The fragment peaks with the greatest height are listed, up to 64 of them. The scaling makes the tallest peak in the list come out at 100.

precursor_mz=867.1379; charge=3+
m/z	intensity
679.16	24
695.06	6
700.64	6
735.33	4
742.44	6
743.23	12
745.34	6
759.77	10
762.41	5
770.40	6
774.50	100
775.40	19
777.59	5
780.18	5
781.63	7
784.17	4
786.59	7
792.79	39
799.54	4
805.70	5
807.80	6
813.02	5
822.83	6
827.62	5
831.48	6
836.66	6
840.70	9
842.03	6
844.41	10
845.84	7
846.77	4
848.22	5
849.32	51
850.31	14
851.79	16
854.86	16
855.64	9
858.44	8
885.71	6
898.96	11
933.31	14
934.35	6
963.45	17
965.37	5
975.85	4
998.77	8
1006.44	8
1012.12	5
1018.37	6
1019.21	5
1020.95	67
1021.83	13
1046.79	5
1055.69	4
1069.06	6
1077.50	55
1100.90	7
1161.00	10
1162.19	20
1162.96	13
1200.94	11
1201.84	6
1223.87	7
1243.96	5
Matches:
1. EFGLIDEVIVQRPESLVADSVGVK [0.99]
Precursor mass error: +0.5 ppm
Bonds covered: 9 of 23
Measured neutral mass: 2598.392 Da
Order not fixed by the main ion series: E1-F2, G3-L4, D6-E7, R12-L16, V17-K24
What each peak is:
mz,ion
774.50,y8
1020.95,y19^2+
1077.50,y20^2+
849.32,y16^2+
792.79,y15^2+
679.16,y13^2+
1162.19,y22^2+
775.40,y8 M+1
963.45,y18^2+ or b17^2+
743.23,y14^2+
898.96,y17^2+

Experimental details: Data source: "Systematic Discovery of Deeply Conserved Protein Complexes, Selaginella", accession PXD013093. The sample was sourced from Selaginella moellendorffii. Sample conditions: run type: fraction series; material: green tissue; extract: native protein extract, size exclusion chromatography; fraction: SEC fraction 06. The proteins were cleaved with trypsin. MS/MS acquired on Orbitrap Fusion Lumos. MS2 resolution: low (0.5 m/z tolerance).